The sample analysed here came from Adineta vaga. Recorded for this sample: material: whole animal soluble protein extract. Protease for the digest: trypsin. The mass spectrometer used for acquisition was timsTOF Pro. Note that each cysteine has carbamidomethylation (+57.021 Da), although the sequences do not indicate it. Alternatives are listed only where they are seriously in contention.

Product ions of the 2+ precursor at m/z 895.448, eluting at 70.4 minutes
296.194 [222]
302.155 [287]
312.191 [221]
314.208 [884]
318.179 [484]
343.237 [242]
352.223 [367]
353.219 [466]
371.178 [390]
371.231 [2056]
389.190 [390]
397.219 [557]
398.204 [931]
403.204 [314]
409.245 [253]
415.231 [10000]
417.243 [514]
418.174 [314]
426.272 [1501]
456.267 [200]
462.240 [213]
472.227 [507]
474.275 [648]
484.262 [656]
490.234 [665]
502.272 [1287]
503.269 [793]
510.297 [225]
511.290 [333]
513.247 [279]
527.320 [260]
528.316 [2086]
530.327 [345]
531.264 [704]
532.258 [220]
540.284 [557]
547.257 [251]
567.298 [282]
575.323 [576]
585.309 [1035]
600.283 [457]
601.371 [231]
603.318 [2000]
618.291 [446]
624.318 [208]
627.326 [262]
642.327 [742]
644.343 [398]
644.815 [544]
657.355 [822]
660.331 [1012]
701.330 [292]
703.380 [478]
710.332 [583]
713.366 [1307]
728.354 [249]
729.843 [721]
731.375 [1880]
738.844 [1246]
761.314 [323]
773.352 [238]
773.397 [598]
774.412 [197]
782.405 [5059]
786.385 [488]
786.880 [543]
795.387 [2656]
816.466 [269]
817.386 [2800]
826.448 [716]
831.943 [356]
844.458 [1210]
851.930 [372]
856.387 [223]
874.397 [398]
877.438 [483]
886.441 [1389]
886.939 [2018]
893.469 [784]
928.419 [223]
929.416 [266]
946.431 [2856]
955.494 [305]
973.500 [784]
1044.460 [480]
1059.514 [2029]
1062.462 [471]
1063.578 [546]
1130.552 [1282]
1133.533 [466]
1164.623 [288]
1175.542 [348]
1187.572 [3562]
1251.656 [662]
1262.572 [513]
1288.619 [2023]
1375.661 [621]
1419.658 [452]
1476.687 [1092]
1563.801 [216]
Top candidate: SLIGMTGALECELPNGK
Confidence in the match: near certain
Close rivals: none close
Modifications: only the fixed ones; Intensity explained: 73%; Backbone bonds with an ion: 14 of 16; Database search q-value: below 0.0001; Residues the ladder does not order: N15-K17
Fragment matches: 296.194 [b3-H2O] | 302.155 [IGM internal] | 314.208 [b3] | 318.179 [y3] | 343.237 [a4] | 353.219 [b4-H2O] | 371.231 [b4] | 397.219 [y4-H2O] | 398.204 [y4-NH3] | 403.204 [IGMT internal] | 415.231 [y4] | 474.275 [a5] | 484.262 [b5-H2O] | 502.272 [b5] | 511.290 [y5-NH3] | 528.316 [y5] | 575.323 [a6] | 585.309 [b6-H2O] | 603.318 [b6] | 642.327 [b7-H2O] | 644.815 [y12^2+] | 657.355 [y6] | 660.331 [b7] | 701.330 [y13-H2O^2+] | 703.380 [a8] | 710.332 [y13^2+] | 713.366 [b8-H2O] | 729.843 [y14-H2O^2+] | 731.375 [b8] | 738.844 [y14^2+] | 786.385 [y15-H2O^2+] | 786.880 [y15-NH3^2+] | 795.387 [y15^2+] | 816.466 [a9] | 817.386 [y7] | 826.448 [b9-H2O] | 844.458 [b9] | 851.930 [y16^2+] | 886.441 [prec-H2O^2+] | 886.939 [prec-NH3^2+] | 928.419 [y8-H2O] | 946.431 [y8] | 955.494 [b10-H2O] | 973.500 [b10] | 1059.514 [y9] | 1130.552 [y10] | 1133.533 [b11] | 1187.572 [y11] | 1262.572 [b12] | 1288.619 [y12] | 1375.661 [b13] | 1419.658 [y13] | 1476.687 [y14]
Looks chimeric with: AGVPSGASTGIYEALELR (2+), giving 417.243 [y3] | 530.327 [y4] | 601.371 [y5] | 728.354 [b9] | 893.469 [y7] | 1063.578 [y9] | 1164.623 [y10] | 1251.656 [y11] | 1563.801 [y15]